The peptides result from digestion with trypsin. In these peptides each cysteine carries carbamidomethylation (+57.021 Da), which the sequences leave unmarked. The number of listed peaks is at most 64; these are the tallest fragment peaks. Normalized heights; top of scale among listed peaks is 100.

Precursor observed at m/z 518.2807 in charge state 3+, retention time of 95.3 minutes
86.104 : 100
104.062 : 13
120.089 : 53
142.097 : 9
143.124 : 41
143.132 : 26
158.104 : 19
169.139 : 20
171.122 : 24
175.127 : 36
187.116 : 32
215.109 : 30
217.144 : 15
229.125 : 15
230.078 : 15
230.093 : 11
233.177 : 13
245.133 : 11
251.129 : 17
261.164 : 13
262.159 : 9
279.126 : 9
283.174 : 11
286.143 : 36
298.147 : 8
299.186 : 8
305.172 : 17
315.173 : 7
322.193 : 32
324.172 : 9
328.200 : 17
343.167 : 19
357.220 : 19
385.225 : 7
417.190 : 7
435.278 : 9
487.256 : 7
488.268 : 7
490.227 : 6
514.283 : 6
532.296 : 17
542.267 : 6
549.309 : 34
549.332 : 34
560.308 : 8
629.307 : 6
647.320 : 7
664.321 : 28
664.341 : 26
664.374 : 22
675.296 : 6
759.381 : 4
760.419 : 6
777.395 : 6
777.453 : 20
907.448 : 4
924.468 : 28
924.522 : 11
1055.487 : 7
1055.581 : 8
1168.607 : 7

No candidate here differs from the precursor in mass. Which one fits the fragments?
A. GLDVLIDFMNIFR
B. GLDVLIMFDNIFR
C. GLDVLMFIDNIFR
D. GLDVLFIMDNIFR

Pick C, GLDVLMFIDNIFR. Counting the matched b and y ions gives 5 for A, 6 for B, 8 for C and 6 for D.

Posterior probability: 99%
Annotation: y2 = 322.193 | y3 = 435.278 | y4 = 549.309 | y5 = 664.341 | y6 = 777.453 | y7 = 924.468 | y9 = 1168.607 | b3 = 286.143 | y2-NH3 = 305.172 | y4-NH3 = 532.296 | y5-NH3 = 647.320 | y5-NH3++ = 324.172 | y6-NH3 = 760.419 | y7-NH3 = 907.448 | int(IDN) = 343.167 | int(FIDN) = 490.227